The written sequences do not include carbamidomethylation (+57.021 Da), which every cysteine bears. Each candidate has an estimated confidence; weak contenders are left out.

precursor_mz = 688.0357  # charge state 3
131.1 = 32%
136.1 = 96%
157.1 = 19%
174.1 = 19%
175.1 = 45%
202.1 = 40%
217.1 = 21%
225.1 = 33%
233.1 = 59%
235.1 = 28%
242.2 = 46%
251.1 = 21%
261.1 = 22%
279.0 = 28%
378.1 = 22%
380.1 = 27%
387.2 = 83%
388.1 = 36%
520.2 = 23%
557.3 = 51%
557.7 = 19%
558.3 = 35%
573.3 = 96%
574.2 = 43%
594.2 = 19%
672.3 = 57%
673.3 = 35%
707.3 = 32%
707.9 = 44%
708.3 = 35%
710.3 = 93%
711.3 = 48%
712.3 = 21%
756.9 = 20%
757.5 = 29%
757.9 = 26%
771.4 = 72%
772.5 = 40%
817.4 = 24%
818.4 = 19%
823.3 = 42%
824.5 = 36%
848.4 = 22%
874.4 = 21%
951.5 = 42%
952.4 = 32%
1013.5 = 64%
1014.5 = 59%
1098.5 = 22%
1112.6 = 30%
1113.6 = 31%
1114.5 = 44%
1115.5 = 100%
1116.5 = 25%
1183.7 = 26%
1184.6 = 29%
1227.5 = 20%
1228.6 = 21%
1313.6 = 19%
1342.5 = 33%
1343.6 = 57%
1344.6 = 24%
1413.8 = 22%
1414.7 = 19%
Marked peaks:
- 175.1: y1+
- 557.3: y5+
- 672.3: y6+
- 771.4: y7+
- 1013.5: y9+
- 1112.6: y10+
- 1183.7: y11+
- 1413.8: y13+
- 707.9: y13++
- 756.9: y14++
- 874.4: y16++
- 202.1: b2+
- 157.1: y1-H2O+
- 573.3: b11-H2O++
- 174.1: a2+
- 772.5: y7+ iso1
- 1414.7: y13+ iso1
Potential peptides:
- NSNSFVTEAVNKVDLAVVR: 99%
PTMs: none
Molecular formula: C89H148N26O30
Calculated mass: 2061.0855 Da
Precursor mass error: -0.1 ppm
Share of listed intensity explained: 29%
Bonds covered: 11 of 18
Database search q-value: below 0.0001
From protein: Peptidase S1 and S6, chymotrypsin/Hap (Tery_3517, Q10YR7)
Residues: 65-83
Organism: Trichodesmium erythraeum
Precursor neutral mass: 2061.085 Da
Residues the ladder does not order: N1-S2, S4-F5, T7-E8, N11-K12, L15-V18

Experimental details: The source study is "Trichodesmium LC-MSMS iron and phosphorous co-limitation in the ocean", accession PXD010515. The biological source of the sample is Trichodesmium erythraeum IMS101. Recorded for this sample: strain: IMS101. Cleavage enzyme: trypsin. Mass spectrometer used: Orbitrap Fusion. Fragment masses are of low resolution, good to about 0.5 m/z.